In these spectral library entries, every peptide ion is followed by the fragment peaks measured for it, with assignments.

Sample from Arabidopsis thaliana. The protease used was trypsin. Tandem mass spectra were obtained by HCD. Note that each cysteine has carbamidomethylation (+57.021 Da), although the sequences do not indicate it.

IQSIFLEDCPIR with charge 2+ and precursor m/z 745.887
129.066 20
129.102 50
130.086 23
131.118 115
136.075 43
138.845 24
147.112 21
167.925 19
171.149 20
175.119 88 y1
178.229 999
198.087 40 int(QS-H2O)
199.180 34
201.124 21 int(SI)
208.097 24
211.144 31 int(PI)
215.137 35
216.097 68 int(QS)
225.123 60 b2-NH3
233.164 62 int(IF-CO)
242.150 192 b2
261.161 40 int(IF)
265.118 25
311.171 172 b3-H2O
329.183 137 b3
338.183 55
368.231 31 y3-NH3
385.253 42 y3
528.258 44 y4-NH3
545.287 319 y4
660.316 101 y5
789.351 132 y6
902.440 227 y7
1049.507 414 y8
1051.494 37
1162.588 120 y9
1249.620 588 y10
1360.666 47 y11-NH3
1490.500 32
How sure: 99%